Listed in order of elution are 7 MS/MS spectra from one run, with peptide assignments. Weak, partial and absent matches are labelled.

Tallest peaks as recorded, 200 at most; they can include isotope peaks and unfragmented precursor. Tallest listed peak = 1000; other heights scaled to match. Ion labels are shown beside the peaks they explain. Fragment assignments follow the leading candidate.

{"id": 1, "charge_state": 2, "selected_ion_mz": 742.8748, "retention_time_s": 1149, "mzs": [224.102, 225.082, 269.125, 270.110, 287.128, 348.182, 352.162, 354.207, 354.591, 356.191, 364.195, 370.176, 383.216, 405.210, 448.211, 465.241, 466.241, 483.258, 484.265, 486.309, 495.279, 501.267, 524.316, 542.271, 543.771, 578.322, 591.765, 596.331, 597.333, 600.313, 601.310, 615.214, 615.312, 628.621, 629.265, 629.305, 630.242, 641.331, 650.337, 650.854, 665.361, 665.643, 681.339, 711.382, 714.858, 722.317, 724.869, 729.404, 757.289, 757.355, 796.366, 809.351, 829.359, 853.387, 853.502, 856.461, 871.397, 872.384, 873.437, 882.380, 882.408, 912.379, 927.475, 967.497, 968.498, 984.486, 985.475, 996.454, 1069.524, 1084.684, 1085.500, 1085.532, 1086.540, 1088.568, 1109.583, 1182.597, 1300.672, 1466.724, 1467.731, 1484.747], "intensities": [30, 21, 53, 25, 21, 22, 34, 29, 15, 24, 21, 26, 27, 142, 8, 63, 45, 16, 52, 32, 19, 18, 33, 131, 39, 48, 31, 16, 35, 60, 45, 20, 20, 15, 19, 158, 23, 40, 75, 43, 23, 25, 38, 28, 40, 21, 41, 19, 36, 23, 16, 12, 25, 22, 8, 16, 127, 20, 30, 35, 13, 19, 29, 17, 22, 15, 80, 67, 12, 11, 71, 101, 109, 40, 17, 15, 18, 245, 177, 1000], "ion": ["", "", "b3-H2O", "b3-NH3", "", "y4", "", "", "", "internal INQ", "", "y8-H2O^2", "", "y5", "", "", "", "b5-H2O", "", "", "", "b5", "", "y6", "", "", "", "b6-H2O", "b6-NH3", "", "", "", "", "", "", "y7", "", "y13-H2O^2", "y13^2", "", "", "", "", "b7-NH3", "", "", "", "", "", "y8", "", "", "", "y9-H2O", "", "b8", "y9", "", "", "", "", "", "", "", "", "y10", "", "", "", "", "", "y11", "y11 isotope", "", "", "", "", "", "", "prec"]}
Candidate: GQTLTINQSHGGSGK
Match probability: 99%
Calculated mass: 1483.7379 Da; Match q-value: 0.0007; Protein match: ABC-type sulfate transport system, periplasmic component (CCNA_00288, A0A0H3C475); Cleavage: one end was not made by the enzyme; Order not fixed by the main ion series: G1-Q2, T3-L4, G12-K15

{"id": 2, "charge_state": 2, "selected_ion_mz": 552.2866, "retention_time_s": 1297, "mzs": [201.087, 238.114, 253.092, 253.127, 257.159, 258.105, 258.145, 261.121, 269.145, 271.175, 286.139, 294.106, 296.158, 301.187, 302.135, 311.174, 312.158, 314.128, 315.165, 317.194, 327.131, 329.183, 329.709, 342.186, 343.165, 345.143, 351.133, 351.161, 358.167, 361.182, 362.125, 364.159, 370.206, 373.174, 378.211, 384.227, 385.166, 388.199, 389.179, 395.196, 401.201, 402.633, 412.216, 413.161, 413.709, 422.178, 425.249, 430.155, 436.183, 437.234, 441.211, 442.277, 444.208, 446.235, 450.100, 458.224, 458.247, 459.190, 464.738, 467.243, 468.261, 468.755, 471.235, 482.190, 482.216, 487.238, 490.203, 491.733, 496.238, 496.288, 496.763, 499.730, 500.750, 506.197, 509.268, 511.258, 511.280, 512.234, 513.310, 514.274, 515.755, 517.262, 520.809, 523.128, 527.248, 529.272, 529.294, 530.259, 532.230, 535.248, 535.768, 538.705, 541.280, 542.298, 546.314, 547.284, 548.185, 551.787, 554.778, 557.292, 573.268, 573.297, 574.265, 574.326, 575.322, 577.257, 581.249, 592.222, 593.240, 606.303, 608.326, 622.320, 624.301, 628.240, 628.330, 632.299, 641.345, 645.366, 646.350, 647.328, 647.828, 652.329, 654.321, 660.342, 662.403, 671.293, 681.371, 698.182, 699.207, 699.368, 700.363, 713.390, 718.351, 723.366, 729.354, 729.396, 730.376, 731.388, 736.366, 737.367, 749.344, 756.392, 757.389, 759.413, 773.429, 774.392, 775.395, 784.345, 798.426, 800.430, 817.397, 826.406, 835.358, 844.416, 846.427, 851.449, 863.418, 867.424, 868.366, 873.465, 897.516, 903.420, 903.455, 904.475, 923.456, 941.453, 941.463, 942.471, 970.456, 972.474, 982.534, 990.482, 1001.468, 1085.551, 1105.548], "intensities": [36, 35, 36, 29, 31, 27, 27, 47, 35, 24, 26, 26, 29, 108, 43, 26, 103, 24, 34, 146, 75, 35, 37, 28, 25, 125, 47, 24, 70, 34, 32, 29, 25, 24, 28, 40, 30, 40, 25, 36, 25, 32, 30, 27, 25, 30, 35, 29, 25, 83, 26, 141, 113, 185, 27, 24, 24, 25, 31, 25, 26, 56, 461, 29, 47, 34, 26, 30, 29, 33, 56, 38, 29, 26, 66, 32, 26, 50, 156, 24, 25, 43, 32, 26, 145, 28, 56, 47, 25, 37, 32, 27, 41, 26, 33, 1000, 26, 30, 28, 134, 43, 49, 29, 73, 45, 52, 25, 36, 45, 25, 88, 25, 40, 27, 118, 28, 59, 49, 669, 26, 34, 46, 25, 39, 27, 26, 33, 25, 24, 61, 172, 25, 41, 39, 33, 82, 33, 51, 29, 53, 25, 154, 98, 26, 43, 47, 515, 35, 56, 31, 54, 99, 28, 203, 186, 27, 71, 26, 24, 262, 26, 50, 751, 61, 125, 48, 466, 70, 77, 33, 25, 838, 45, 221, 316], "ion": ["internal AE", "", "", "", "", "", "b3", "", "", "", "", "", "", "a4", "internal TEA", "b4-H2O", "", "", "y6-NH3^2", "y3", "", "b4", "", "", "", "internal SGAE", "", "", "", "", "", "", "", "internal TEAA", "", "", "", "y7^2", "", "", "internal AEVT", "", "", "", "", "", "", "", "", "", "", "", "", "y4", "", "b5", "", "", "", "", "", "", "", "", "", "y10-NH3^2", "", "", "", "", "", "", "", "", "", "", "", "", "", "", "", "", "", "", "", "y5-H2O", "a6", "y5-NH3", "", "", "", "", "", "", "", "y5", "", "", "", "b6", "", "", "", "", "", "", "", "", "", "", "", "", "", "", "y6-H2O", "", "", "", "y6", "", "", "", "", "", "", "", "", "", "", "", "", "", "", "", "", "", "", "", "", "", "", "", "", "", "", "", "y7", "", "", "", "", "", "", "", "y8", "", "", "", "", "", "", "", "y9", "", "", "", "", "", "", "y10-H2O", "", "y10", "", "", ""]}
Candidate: LSGAEVTEAAR
Match probability: 99%
Calculated mass: 1102.5619 Da; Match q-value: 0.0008; Protein match: DNA repair protein RecN (CCNA_02062, A0A0H3C835); Cleavage: one end was not made by the enzyme; Order not fixed by the main ion series: A9-R11

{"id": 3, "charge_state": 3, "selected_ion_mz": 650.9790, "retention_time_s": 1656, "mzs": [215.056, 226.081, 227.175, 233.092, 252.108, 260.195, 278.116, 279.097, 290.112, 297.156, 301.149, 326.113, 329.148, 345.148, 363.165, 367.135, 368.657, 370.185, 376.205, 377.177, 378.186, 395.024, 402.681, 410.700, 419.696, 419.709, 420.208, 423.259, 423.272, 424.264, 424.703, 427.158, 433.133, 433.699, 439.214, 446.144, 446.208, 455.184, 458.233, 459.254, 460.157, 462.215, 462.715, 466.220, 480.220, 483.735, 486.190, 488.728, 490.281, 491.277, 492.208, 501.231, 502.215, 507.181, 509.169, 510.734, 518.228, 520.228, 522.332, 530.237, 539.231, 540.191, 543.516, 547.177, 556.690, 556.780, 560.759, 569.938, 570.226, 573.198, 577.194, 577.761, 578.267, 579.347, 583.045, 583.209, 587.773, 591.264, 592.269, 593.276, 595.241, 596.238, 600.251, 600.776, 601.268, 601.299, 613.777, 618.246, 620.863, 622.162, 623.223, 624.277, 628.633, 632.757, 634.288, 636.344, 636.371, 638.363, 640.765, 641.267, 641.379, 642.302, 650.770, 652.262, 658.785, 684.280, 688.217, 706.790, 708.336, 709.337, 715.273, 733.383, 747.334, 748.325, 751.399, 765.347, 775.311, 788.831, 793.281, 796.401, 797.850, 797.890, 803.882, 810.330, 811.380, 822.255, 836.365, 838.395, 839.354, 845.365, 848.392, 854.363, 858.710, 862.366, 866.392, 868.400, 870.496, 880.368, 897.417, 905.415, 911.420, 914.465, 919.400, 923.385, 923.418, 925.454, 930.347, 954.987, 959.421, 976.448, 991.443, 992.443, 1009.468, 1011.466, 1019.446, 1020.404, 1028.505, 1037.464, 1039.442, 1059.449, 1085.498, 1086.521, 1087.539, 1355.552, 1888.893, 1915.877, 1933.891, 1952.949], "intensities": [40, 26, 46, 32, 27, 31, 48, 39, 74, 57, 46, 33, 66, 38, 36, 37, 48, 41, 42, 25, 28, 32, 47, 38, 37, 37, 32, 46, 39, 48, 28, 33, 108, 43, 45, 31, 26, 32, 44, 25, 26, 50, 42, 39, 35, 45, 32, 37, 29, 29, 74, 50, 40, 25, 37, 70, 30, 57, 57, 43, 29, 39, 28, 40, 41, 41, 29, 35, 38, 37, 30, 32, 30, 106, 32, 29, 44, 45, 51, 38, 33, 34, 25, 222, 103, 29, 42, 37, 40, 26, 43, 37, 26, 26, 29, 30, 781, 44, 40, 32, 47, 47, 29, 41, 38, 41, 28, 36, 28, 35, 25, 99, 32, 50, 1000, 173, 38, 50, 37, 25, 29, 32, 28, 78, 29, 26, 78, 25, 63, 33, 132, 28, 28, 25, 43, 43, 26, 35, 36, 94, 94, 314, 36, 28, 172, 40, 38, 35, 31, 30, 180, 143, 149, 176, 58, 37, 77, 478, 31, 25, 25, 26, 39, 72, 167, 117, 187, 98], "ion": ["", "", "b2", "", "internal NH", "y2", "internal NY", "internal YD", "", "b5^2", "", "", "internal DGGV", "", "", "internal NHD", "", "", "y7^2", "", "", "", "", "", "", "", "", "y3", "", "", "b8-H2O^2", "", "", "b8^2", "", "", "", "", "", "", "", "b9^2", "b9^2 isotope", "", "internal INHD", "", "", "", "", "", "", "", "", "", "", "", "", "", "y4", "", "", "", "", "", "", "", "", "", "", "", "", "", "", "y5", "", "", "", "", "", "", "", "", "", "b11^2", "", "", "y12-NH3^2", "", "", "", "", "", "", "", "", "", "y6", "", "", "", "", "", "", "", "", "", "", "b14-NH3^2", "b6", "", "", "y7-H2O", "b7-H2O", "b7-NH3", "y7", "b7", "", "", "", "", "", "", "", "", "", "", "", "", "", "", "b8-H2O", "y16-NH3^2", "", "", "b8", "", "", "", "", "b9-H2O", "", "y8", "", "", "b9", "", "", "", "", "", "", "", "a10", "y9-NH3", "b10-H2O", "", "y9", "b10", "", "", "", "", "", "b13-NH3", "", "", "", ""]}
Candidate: IINHDDGTGNYDGGVYLK
Match probability: 99%
Calculated mass: 1949.9119 Da; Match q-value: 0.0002; Protein match: Uncharacterized protein (CCNA_01801, A0A0H3CAC3); Cleavage: one end was not made by the enzyme; Order not fixed by the main ion series: N3-D5, L17-K18

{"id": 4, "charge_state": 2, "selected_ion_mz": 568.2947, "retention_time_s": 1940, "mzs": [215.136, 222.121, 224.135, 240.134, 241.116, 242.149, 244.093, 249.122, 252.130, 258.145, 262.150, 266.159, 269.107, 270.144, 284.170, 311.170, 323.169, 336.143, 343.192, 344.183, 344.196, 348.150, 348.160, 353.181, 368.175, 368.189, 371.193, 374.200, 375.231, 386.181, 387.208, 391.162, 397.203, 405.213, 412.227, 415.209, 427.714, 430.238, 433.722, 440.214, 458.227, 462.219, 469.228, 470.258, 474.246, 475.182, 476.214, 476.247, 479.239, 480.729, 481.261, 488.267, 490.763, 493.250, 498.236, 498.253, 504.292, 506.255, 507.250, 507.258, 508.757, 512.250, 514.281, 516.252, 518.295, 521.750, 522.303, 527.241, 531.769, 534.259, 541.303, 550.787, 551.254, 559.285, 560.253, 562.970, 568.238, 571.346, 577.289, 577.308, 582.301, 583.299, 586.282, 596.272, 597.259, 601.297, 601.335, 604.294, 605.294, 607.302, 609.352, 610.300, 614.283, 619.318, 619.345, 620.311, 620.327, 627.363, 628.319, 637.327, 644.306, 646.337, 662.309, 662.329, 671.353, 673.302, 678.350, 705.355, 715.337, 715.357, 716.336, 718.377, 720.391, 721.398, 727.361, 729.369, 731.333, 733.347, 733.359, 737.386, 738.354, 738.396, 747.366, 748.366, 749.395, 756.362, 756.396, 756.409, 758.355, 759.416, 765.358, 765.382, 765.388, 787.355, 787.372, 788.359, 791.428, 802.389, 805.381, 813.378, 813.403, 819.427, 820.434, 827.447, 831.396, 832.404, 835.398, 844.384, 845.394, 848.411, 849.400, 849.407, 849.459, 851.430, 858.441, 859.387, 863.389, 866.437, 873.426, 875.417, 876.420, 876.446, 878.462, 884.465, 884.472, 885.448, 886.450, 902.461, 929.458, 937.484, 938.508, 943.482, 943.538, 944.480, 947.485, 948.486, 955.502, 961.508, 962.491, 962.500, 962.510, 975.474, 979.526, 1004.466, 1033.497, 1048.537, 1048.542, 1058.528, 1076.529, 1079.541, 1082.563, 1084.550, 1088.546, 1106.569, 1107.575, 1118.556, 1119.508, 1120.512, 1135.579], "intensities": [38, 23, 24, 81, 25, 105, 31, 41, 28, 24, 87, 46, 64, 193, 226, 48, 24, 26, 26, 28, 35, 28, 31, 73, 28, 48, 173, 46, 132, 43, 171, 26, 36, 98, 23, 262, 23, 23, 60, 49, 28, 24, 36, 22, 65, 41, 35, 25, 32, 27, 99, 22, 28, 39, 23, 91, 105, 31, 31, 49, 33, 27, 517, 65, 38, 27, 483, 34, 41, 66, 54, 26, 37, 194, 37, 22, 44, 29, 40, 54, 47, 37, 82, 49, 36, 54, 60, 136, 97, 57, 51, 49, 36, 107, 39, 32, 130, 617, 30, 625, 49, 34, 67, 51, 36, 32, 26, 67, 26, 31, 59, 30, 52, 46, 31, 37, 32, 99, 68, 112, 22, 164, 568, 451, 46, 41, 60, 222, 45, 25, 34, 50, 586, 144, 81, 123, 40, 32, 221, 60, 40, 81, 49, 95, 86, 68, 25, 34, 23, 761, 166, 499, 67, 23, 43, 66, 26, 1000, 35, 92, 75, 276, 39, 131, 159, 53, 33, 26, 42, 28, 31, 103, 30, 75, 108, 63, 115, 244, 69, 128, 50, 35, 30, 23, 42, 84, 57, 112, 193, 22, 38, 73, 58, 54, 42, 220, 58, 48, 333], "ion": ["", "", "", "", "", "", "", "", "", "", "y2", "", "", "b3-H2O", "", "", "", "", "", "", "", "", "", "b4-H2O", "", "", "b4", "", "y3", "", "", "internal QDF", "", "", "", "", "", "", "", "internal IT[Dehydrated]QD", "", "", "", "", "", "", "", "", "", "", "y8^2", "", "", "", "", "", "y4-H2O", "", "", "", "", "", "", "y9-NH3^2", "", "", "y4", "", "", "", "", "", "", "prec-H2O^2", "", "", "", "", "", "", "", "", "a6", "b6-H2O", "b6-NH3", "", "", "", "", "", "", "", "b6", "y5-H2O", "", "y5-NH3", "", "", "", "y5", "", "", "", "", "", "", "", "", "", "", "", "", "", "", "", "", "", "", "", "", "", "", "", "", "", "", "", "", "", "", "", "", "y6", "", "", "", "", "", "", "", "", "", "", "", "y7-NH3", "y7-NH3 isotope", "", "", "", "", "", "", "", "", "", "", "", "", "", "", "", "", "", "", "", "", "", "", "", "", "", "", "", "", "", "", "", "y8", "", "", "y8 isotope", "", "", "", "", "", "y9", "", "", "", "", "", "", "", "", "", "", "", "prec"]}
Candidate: SSIT[Dehydrated]QDFISR
Match probability: 55%
Could also be: SS[Dehydrated]ITQDFISR - 20%; S[Dehydrated]SITQDFISR - 10%
Localization is not certain.
Protein match: TonB-dependent receptor (CCNA_00210, A0A0H3C4Q2)

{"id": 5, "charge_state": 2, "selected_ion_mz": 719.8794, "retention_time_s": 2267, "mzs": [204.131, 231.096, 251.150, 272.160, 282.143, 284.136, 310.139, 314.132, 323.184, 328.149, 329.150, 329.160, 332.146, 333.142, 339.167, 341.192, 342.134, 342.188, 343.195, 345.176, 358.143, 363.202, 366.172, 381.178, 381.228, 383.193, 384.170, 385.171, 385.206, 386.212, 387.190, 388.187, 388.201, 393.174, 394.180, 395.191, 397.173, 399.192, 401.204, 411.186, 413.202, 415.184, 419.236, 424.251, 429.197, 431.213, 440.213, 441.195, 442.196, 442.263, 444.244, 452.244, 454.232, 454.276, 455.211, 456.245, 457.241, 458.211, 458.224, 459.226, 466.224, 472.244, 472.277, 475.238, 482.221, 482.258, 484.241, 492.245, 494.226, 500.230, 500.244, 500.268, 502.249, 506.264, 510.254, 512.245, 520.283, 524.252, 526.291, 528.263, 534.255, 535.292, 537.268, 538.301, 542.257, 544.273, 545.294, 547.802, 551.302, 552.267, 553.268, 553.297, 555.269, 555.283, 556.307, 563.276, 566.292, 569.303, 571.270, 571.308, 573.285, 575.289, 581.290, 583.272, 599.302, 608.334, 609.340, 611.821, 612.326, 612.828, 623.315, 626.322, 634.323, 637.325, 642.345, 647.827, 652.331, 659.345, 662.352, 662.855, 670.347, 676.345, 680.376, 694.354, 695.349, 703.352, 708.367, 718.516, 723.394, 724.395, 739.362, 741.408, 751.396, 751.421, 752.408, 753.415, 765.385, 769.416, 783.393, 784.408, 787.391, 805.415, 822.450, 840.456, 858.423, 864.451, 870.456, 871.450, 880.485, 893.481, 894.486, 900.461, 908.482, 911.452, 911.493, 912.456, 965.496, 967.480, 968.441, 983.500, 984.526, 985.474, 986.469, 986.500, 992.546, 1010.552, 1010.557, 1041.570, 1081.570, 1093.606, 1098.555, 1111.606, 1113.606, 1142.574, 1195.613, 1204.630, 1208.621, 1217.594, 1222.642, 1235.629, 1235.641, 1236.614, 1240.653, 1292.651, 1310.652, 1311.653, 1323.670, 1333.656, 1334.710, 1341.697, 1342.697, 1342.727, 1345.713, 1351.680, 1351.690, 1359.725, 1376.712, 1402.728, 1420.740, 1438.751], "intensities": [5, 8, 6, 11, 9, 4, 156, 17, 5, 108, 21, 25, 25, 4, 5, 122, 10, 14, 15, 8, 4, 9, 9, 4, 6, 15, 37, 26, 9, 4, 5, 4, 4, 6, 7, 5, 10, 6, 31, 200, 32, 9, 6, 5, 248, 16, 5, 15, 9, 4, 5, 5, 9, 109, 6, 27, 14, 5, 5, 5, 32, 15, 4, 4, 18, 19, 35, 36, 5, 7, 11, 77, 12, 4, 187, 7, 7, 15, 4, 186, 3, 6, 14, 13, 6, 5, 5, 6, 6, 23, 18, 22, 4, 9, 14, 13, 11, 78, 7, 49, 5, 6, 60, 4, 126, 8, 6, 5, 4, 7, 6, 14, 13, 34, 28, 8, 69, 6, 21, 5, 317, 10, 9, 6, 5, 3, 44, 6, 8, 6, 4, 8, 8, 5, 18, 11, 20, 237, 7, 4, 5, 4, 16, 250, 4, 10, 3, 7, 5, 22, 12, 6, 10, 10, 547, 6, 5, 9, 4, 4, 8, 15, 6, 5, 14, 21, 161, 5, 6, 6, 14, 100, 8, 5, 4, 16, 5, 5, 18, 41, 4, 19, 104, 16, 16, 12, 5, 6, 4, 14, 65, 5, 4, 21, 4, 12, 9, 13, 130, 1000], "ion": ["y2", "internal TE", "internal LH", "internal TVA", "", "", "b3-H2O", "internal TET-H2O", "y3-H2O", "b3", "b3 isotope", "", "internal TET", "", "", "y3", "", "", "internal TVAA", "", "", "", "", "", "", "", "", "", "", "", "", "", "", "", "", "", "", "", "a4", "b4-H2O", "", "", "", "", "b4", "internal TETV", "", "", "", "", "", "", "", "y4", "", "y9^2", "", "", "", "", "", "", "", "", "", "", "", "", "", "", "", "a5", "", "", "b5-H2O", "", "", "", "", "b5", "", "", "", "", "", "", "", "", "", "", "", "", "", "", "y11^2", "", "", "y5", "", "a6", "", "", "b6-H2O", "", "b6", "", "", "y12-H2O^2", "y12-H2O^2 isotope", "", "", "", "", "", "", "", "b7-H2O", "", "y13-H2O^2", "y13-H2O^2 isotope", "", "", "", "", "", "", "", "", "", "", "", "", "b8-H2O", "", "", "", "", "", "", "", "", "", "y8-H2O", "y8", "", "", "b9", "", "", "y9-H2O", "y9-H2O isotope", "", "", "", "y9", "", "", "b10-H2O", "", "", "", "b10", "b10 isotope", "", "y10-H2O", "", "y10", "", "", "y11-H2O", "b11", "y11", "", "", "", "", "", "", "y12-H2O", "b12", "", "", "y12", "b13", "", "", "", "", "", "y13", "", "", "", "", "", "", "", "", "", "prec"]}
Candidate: PTETVAAVTDLHGK
Match probability: 99%
Calculated mass: 1437.7464 Da; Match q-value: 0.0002; Protein match: TonB-dependent receptor (CCNA_00028, A0A0H3C5S7); Cleavage: one end was not made by the enzyme; Order not fixed by the main ion series: A7-T9

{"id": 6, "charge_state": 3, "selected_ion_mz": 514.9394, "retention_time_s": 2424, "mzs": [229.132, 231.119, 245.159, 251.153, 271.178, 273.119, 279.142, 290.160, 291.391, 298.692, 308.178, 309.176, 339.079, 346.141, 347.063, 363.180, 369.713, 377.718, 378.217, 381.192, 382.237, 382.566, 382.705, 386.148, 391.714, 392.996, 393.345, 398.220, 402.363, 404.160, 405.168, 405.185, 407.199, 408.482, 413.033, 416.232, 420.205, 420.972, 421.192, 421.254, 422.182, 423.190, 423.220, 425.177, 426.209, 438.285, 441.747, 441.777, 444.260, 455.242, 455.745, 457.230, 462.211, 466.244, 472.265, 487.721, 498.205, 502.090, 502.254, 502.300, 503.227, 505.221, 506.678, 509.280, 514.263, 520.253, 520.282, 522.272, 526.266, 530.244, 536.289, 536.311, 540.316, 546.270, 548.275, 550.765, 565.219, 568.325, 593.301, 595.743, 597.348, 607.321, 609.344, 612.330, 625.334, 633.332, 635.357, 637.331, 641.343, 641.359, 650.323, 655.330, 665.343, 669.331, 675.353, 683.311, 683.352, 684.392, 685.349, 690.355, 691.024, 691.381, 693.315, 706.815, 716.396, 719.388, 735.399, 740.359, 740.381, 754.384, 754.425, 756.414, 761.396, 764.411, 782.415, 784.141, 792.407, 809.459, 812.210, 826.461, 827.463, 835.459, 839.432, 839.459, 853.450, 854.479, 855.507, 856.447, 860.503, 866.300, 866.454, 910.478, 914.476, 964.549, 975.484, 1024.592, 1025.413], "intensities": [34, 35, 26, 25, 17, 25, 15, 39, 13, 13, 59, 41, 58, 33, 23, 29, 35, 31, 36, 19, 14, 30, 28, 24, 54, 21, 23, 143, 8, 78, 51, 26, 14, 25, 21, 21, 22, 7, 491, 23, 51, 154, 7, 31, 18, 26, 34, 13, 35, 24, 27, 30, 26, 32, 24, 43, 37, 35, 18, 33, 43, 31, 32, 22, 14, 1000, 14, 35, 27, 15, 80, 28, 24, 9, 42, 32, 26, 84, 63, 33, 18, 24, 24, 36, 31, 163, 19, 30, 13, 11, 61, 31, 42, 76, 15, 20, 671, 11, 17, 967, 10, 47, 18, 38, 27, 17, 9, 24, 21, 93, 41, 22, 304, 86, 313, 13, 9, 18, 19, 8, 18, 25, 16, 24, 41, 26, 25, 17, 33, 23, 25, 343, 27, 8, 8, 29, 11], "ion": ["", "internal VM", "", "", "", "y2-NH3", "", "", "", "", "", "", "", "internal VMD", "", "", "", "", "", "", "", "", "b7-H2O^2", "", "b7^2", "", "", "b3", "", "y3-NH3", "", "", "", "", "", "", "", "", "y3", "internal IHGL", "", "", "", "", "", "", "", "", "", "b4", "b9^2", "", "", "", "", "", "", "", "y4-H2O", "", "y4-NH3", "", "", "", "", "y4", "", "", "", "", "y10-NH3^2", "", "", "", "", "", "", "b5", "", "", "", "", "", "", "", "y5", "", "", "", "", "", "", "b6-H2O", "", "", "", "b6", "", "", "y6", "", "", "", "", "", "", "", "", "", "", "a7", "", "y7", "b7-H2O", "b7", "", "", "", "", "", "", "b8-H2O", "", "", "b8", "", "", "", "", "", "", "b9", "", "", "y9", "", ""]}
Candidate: FIHGLDVAGIVMDR
Match probability: 99%
Calculated mass: 1541.8024 Da; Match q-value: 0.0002; Protein match: Large ribosomal subunit protein bL20 (rplT, B8H308); Cleavage: one end was not made by the enzyme; Order not fixed by the main ion series: F1-H3, M12-R14

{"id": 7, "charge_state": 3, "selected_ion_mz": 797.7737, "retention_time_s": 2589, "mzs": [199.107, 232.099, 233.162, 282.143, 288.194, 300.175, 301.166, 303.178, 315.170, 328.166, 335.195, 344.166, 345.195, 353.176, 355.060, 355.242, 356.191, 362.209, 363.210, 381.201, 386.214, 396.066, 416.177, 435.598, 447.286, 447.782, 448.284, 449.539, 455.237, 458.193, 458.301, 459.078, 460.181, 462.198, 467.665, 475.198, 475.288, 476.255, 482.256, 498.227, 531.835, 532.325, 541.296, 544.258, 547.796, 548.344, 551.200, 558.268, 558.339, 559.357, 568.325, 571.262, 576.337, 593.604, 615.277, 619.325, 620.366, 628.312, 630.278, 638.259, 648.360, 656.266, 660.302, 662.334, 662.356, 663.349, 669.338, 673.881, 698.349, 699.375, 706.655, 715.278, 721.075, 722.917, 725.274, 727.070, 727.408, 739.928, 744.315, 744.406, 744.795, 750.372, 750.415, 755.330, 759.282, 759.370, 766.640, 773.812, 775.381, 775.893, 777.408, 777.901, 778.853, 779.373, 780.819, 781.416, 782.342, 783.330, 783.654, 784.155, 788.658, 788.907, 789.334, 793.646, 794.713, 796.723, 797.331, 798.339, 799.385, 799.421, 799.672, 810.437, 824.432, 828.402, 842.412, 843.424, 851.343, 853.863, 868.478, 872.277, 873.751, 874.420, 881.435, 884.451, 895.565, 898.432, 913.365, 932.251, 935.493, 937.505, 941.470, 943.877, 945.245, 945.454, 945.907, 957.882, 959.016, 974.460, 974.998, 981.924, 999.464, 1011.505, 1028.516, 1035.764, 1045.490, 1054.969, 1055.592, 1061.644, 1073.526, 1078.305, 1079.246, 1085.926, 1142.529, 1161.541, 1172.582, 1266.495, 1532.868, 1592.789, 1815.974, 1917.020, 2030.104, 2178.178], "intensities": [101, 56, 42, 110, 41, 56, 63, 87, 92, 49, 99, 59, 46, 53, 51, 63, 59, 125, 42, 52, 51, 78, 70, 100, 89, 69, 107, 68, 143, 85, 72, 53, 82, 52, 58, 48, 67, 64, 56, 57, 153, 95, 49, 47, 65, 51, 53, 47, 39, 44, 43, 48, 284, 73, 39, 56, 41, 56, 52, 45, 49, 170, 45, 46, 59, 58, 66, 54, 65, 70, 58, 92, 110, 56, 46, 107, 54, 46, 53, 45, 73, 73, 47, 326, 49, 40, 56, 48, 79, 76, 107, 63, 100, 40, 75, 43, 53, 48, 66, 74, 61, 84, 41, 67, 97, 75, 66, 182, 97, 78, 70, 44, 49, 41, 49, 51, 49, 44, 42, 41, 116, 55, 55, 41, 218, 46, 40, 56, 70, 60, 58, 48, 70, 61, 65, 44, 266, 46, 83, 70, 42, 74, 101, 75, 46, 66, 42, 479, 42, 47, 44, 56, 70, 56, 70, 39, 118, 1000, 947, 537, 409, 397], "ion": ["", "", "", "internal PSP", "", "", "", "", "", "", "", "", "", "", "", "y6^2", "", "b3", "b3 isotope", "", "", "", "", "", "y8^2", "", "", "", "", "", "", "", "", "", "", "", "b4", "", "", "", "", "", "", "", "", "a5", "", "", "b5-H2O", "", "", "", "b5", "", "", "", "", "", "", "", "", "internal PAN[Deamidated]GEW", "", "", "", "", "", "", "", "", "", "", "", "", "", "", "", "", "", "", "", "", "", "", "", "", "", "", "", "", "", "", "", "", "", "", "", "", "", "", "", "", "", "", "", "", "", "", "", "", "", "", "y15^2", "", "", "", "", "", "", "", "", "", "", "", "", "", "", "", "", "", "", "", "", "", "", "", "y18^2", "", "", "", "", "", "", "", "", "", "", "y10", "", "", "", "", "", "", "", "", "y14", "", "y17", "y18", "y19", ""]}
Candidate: TLFLTPAN[Deamidated]GEWVPAPSPVLRPK
Match probability: 55%

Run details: In terms of species, the sample is from Caulobacter vibrioides NA1000. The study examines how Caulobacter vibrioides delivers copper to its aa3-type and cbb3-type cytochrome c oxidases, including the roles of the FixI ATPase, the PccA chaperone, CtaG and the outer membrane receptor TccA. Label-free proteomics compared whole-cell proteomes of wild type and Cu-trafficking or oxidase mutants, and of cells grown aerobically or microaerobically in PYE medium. Sample details: strain: NA1000; material: whole cells. The sample was digested using trypsin. The instrument used was timsTOF Pro.